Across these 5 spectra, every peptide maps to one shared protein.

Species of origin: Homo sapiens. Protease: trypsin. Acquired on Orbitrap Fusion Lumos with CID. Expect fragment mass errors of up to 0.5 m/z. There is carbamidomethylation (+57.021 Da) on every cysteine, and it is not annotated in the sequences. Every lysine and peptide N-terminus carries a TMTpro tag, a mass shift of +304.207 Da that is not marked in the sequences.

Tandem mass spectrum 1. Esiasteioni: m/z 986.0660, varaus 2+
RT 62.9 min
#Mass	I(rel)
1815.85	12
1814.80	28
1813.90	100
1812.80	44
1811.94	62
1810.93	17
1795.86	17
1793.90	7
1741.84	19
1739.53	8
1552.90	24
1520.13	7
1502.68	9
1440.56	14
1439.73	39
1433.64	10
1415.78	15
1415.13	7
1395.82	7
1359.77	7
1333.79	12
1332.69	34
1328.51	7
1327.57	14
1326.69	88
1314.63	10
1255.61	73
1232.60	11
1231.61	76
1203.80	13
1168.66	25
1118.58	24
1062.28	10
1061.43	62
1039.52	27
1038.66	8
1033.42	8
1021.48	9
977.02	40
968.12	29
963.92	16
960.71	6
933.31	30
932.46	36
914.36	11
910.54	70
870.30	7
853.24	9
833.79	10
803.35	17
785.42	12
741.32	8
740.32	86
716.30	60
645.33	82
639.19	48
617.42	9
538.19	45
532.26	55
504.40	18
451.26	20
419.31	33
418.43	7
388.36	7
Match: NLLASEEGITTSK, probability 0.99
Assignments:
mz,ion
419.31,b1
451.26,y1
504.40,a2
532.26,b2
538.19,y2
617.42,a3
639.19,y3
645.33,b3
716.30,b4
740.32,y4
741.32,y4 13C
785.42,b5-H2O
803.35,b5
853.24,y5
910.54,y6
914.36,b6-H2O
932.46,b6
977.02,parent-H2O²⁺
1021.48,y7-H2O
1033.42,a7
1039.52,y7
1061.43,b7
1062.28,b7 13C
1118.58,b8
1168.66,y8
1231.61,b9
1232.60,b9 13C
1255.61,y9
1314.63,b10-H2O
1326.69,y10
1327.57,y10 13C
1332.69,b10
1333.79,b10 13C
1415.78,b11-H2O
1433.64,b11
1439.73,y11
1440.56,y11 13C
1502.68,b12-H2O
1552.90,y12

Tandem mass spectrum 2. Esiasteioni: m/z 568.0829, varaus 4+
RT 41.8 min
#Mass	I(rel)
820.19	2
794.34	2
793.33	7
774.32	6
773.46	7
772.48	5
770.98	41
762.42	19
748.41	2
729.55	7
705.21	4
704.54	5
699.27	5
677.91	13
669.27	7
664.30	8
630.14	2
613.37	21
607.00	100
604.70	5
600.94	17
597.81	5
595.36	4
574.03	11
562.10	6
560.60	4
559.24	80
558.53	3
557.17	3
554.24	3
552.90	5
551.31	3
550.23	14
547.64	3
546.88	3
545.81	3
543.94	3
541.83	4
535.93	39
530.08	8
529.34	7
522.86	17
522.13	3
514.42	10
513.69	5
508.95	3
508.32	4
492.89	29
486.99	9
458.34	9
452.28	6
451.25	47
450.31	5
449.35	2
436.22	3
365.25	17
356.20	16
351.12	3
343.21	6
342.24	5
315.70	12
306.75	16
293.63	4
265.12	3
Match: SHTVWEKENVK, probability 0.99
Assignments:
mz,ion
315.70,b3²⁺
365.25,b4²⁺
451.25,y1
452.28,y1 13C
458.34,b5²⁺
492.89,b7³⁺
522.86,b6²⁺
535.93,b8³⁺
550.23,y2
551.31,y2 13C
574.03,b9³⁺
607.00,b10³⁺
613.37,y5²⁺
664.30,y3
677.91,y6²⁺
770.98,y7²⁺
793.33,y4

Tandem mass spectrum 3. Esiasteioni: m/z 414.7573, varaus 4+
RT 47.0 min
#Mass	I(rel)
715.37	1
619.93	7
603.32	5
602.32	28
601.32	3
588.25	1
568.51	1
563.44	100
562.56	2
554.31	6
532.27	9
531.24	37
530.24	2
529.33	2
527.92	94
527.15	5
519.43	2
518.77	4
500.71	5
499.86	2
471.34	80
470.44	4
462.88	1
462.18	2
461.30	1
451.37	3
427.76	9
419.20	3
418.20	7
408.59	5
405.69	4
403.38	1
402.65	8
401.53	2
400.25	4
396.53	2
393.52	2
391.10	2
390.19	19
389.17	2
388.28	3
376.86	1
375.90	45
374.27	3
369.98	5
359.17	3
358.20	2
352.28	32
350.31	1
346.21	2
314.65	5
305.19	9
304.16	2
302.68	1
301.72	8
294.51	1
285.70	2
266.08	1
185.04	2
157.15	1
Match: LLALSHEHK, probability 0.99
Assignments:
mz,ion
352.28,y6³⁺
358.20,b4²⁺
375.90,y7³⁺
390.19,a1
418.20,b1
419.20,b1 13C
427.76,y4²⁺
451.37,y1
470.44,b6²⁺
471.34,y5²⁺
527.92,y6²⁺
531.24,b2
532.27,b2 13C
563.44,y7²⁺
602.32,b3
619.93,y8²⁺

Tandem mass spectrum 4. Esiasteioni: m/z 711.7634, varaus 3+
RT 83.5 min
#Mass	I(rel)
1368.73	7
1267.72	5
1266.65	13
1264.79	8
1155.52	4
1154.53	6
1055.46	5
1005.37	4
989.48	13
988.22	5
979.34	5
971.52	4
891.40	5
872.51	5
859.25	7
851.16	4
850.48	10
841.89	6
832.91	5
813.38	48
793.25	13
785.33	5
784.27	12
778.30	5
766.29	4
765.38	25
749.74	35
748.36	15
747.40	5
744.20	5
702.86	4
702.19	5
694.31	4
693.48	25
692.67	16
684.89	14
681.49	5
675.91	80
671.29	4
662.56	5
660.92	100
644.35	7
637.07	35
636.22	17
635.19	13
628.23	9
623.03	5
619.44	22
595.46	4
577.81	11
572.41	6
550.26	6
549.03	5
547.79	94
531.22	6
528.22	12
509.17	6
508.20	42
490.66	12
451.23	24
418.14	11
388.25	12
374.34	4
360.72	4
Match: VLGGLPDVVTIQEGK, probability 0.99
Assignments:
mz,ion
451.23,y1
490.66,y6²⁺
508.20,y2
509.17,y2 13C
528.22,b8²⁺
577.81,b9²⁺
619.44,b10-H2O²⁺ or y3-H2O
628.23,b10²⁺
637.07,y3
675.91,b11-H2O²⁺
684.89,b11²⁺
744.20,b5
747.40,y4-H2O
748.36,y4-NH3
765.38,y4
766.29,y4 13C
813.38,b13²⁺
832.91,b14-H2O²⁺
841.89,b14²⁺
979.34,y6
1055.46,b8
1154.53,b9
1155.52,b9 13C
1368.73,b11

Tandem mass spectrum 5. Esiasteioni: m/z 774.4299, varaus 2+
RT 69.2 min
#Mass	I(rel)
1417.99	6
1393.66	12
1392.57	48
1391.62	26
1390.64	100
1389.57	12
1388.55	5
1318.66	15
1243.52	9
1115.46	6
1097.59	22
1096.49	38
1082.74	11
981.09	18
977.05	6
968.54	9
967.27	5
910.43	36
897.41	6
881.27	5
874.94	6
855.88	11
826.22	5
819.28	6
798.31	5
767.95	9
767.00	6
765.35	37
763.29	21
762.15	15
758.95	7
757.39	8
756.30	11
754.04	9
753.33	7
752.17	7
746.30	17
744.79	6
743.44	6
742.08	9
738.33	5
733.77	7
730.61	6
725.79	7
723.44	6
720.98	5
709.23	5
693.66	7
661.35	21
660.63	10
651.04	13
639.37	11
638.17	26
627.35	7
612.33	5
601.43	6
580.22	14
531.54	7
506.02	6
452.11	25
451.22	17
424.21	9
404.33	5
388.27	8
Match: FWMQAEK, probability 0.90
Assignments:
mz,ion
424.21,a1
451.22,y1
452.11,b1
580.22,y2
638.17,b2
765.35,parent-H2O²⁺
897.41,b4
910.43,y5
968.54,b5
1096.49,y6
1097.59,y6 13C

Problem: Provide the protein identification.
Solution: Myomesin-1 (MYOM1, P52179).